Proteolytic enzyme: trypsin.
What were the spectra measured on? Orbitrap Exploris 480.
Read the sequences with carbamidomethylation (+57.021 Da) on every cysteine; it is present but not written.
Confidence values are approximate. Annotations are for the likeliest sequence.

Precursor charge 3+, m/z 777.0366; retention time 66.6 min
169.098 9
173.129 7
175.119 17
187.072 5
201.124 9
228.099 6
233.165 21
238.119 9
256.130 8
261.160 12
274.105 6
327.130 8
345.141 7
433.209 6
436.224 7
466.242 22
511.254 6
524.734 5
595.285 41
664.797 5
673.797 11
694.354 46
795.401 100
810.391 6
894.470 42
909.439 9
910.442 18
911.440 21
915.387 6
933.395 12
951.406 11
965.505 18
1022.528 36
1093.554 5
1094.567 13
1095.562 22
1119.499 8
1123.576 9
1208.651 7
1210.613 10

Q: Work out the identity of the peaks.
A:
- 169.10: int PA
- 173.13: int VT-CO
- 175.12: y1
- 201.12: int VT
- 233.17: a2
- 238.12: int SPA-H2O
- 256.13: int SPA
- 261.16: b2
- 274.11: int DAS
- 433.21: b4
- 466.24: y3
- 595.29: y4
- 694.35: y5
- 795.40: y6
- 894.47: y7
- 933.40: b10-H2O
- 951.41: b10
- 965.51: y8
- 1022.53: y9
- 1119.50: b12
- 1123.58: y10
- 1210.61: y11

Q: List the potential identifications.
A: LFGDASDASSPASTGAVTVEYQR
Estimated confidence: 99%
Probable second peptide in the scan: ADGTLAITDSGIGMTK, charge 2, m/z 775.89; its peaks: b2 187.07, b4 345.14, y4 436.22, y9 909.44, y11 1093.55